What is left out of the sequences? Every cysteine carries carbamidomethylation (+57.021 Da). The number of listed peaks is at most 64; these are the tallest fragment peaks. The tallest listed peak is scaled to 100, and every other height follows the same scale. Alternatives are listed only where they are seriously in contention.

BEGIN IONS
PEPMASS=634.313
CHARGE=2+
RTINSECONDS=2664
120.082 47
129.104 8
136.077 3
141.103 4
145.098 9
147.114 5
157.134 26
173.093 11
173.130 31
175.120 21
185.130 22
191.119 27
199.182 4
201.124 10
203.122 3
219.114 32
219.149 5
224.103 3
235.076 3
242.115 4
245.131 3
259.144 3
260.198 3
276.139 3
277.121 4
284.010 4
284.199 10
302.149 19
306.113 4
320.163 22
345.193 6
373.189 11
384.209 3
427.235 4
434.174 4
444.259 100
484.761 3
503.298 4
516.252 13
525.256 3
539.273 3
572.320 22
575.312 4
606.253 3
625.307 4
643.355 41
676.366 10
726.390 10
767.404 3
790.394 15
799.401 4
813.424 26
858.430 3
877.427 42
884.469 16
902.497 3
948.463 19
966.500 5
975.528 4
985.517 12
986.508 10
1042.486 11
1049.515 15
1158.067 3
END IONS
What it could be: {"FATASM(+15.99)AQPATR": "99%"}
Modifications: oxidation on M6 | Matched intensity: 70% | Cleavages seen: 8 of 11
Fragment matches: 444.26 y4; 120.08 immonium F; 877.43 y8; 643.36 y6; 219.11 b2; 191.12 a2; 813.42 y8-CH4SO; 320.16 b3; 572.32 y5; 175.12 y1; 948.46 y9; 302.15 b3-H2O; 884.47 y9-CH4SO; 1049.52 y10; 790.39 y7; 516.25 y10-H2O++; 985.52 y10-CH4SO; 173.09 int AT; 373.19 b4-H2O; 726.39 y7-CH4SO; 145.10 int AT-CO; 625.31 precursor-H2O++; 427.24 y4-NH3; 306.11 int ASM(+15.99); 434.17 int SM(+15.99)AQ; 525.26 y10++; 235.08 int SM(+15.99); 259.14 y2-NH3

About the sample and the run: Biological source: Homo sapiens. The fragments were produced by HCD.